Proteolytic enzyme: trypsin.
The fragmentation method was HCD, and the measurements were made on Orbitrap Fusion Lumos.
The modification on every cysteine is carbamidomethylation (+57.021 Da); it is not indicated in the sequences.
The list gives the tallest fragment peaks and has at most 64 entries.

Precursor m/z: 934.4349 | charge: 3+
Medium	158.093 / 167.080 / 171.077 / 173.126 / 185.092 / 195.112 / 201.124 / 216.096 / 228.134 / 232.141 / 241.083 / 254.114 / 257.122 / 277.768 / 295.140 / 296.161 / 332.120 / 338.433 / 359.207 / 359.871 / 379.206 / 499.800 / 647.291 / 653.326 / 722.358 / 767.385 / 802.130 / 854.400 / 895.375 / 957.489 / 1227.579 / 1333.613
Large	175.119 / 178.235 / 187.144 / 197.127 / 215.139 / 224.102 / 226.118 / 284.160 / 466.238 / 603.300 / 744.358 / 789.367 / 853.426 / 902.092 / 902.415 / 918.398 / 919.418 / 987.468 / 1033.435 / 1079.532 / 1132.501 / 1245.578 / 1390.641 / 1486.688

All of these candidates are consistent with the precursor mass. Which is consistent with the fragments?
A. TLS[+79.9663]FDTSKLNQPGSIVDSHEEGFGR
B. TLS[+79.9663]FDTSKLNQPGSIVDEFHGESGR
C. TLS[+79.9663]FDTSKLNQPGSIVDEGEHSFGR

TLS[+79.9663]FDTSKLNQPGSIVDEGEHSFGR, candidate C.

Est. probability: 90%
What each peak is:
175.12  y1
232.14  y2
379.21  y3
466.24  y4
603.30  y5
789.37  y7
918.40  y8
1033.44  y9
1132.50  y10
1245.58  y11
1486.69  y14
1079.53  y20²⁺
215.14  b2
158.09  y1-NH3
1227.58  y11-H2O
197.13  b2-H2O
284.16  b3-H3PO4
187.14  a2
173.13  internal SI-CO
201.12  internal SI
226.12  internal QP
228.13  internal LN